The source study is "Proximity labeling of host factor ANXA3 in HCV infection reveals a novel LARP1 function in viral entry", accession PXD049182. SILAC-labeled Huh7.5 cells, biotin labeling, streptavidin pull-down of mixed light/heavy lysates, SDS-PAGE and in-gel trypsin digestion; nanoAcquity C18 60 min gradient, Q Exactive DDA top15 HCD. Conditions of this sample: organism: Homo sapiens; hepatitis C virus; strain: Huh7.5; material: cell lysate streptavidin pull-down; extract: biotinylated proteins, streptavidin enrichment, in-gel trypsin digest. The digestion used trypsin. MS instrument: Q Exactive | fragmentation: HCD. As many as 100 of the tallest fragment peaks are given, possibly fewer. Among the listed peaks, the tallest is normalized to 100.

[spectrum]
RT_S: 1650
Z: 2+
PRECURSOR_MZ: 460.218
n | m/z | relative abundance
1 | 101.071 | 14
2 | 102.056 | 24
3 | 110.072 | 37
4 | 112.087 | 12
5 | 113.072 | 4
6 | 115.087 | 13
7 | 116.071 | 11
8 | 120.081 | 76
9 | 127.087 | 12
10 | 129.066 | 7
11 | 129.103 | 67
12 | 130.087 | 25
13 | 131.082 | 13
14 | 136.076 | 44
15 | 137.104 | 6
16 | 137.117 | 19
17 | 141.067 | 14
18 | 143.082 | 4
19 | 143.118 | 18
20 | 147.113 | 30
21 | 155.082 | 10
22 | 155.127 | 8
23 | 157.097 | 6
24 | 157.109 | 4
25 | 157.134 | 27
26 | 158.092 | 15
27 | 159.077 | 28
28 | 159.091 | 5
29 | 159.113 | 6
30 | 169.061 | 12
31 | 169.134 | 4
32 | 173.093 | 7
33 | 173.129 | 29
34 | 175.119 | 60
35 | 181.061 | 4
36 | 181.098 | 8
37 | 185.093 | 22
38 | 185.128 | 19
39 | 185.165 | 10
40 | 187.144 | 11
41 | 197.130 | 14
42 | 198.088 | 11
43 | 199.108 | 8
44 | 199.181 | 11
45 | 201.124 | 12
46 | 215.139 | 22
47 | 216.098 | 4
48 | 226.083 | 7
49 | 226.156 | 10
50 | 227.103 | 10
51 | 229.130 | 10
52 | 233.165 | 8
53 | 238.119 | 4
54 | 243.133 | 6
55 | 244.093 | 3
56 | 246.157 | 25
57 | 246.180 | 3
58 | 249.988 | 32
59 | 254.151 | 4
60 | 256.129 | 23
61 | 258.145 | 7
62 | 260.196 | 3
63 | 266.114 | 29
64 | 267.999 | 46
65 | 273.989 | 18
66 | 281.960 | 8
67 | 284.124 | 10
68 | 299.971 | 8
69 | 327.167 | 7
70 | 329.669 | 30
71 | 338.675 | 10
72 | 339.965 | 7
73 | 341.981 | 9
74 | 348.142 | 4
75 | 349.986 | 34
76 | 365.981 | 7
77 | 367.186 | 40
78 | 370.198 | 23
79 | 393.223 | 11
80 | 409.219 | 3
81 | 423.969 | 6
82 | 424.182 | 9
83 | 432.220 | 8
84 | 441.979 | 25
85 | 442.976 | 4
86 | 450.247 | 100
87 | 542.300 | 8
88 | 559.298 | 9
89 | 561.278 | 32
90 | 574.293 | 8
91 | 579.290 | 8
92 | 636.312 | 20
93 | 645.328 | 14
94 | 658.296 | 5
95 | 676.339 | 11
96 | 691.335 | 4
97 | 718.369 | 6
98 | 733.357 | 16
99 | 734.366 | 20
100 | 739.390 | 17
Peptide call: E[+57.0215]GPEGFAR
Confidence: low
Close rivals: [+57.0215]-EGPEGFAR, very low; EGPE[+57.0215]GFAR, very low
The doubt is over which residue is modified.
Measured neutral mass: 918.421 Da
Annotated peaks under the best match: 450.247 -> y4+, 120.081 -> F immonium, 175.119 -> y1+, 367.186 -> y7++, 561.278 -> y5-H2O+, 329.669 -> y6-H2O++, 266.114 -> internal-GPE-H2O, 159.077 -> a1+, 246.157 -> y2+, 102.056 -> E immonium, 733.357 -> y7+, 158.092 -> y1-NH3+, 112.087 -> R-NH3 immonium, 676.339 -> y6+, 393.223 -> y3+, 338.675 -> y6++, 229.130 -> y2-NH3+, 284.124 -> internal-GPE, 579.290 -> y5+, 226.083 -> b2-H2O+, 157.109 -> y1-H2O+, 216.098 -> a2+, 244.093 -> b2+